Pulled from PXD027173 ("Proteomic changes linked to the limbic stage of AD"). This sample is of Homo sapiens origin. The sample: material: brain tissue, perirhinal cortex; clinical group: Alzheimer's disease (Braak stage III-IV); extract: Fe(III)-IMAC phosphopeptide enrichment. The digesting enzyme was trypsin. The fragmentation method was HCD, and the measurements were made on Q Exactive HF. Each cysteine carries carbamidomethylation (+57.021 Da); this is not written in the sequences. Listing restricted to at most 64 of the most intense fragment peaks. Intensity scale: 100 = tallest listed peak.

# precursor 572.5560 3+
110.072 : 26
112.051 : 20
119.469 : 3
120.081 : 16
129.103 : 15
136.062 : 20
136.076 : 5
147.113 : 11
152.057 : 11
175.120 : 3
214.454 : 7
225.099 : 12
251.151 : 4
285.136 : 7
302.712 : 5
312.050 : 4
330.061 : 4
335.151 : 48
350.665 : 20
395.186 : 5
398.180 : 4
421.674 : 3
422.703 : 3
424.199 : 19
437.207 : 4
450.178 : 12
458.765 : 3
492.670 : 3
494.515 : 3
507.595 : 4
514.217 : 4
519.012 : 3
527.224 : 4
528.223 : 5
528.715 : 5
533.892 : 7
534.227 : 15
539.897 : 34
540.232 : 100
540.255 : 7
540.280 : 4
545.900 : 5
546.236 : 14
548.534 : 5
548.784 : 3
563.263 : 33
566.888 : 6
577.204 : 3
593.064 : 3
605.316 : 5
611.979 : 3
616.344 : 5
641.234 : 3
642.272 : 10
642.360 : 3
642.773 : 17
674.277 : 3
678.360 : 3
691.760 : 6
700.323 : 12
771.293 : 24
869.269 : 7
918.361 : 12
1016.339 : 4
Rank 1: RDGS[+79.9663]EEDFHLDCR - 99%
Modifications: phosphorylation on S4 | Formula: C65H99N22O29PS | Precursor mass error: +3.2 ppm | Explained intensity: 46% | Protein: Germ cell-specific gene 1-like protein (GSG1L, Q6UXU4) | Protein positions: 281-293 | Organism: Homo sapiens | Neutral mass: 1714.646 Da | Order not shown by the fragments: R1-E5, E6-D7
Peaks accounted for:
335.15,y2
539.90,p-H3PO4^3
563.26,y4
110.07,immonium H
771.29,b7-H3PO4
350.67,y5^2
424.20,y6^2
120.08,immonium F
546.24,y8^2
918.36,b8-H3PO4
450.18,y3
700.32,y5
642.27,b11-H3PO4^2
285.14,FH internal
869.27,b7
398.18,b4-H3PO4
251.15,HL internal
1016.34,b8
527.22,b5-H3PO4
577.20,b9^2
175.12,y1